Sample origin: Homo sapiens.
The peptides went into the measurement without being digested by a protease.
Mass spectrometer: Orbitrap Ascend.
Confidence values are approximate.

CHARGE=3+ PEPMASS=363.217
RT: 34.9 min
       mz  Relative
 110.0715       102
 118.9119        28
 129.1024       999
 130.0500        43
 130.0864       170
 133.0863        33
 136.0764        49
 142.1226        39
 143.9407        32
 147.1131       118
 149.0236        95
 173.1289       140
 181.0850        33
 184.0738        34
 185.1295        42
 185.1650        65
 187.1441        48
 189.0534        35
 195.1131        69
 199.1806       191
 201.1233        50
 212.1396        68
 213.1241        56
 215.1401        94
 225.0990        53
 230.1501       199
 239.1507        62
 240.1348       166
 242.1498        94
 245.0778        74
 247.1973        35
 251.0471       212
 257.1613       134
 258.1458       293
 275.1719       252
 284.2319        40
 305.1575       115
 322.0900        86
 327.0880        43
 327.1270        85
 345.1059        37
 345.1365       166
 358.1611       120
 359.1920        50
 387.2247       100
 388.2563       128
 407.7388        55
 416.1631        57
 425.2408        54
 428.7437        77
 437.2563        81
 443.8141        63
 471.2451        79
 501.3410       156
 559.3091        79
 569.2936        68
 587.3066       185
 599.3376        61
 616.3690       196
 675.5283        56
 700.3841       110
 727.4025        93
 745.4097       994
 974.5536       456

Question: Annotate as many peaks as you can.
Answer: y1 +K 147.1131 | y2 +Q 275.1719 | y3 +I 388.2563 | y4 +L 501.3410 | y5 +D 616.3690 | y6 +E 745.4097 | y7²⁺ +K 437.2563 | y8 +T 974.5536 | b2 +IT 215.1401 | b5 +KED 587.3066 | b6 +L 700.3841 | y1-H2O 129.1024 | y1-NH3 130.0864 | y2-H2O 257.1613 | y2-NH3 258.1458 | y5-NH3 599.3376 | y6-H2O 727.4025 | y7-NH3²⁺ 428.7437 | b5-H2O 569.2936 | a2 187.1441 | a5 559.3091 | TK-H2O internal 212.1396 | TK internal 230.1501 | IQ internal 242.1498 | ED internal 245.0778 | EDL internal 358.1611 | TKE internal 359.1920 | EDLI internal 471.2451

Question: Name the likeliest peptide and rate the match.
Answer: ITKEDLIQK - near certain, 99%

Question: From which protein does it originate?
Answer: Ubiquitin carboxyl-terminal hydrolase 33 (USP33, Q8TEY7), residues 48 to 56.

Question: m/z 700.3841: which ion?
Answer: m/z 700.3841 is due to b6, that is, the first 6 residues (ITKEDL), charge 1+.

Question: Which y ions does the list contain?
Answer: y1, y2, y3, y4, y5, y6, y7 and y8.